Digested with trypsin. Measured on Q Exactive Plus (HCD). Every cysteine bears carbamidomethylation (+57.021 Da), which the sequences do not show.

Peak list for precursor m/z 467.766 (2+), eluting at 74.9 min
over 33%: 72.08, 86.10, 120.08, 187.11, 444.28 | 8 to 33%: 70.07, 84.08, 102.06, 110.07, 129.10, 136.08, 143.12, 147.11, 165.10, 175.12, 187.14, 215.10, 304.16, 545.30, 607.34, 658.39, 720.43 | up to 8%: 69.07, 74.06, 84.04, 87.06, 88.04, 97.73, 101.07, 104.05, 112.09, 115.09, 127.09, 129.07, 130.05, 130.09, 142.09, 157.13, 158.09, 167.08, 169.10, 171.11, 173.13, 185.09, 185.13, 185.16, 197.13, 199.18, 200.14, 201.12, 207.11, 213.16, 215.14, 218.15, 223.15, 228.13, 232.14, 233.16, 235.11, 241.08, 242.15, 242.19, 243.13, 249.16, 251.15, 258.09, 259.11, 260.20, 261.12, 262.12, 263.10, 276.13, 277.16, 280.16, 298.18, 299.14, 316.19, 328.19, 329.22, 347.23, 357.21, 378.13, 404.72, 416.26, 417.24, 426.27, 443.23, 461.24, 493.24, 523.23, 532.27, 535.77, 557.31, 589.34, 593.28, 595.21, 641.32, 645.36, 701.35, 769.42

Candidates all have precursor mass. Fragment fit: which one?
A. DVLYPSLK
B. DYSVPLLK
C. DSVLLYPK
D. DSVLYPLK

Pick A, DVLYPSLK. How many b and y ions match? 8 for A, 2 for B, 1 for C and 2 for D.

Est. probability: 99%
Fragment assignments:
P immonium: 70.07
V immonium: 72.08
K-NH3 immonium: 84.08
L/I immonium: 86.10
a1: 88.04
y1-H2O: 129.10
y1-NH3: 130.09
Y immonium: 136.08
y1: 147.11
internal PS-H2O: 167.08
internal SL-CO: 173.13
internal PS: 185.09
internal VL-CO: 185.16
a2: 187.11
internal SL: 201.12
internal VL: 213.16
b2: 215.10
y2-H2O: 242.19
internal LY-CO: 249.16
y2: 260.20
internal YP: 261.12
internal LY: 277.16
internal PSL-H2O: 280.16
internal PSL: 298.18
b3: 328.19
y3-H2O: 329.22
y3: 347.23
y4-H2O: 426.27
y4: 444.28
internal LYPS: 461.24
y5-H2O: 589.34
y5: 607.34
y6: 720.43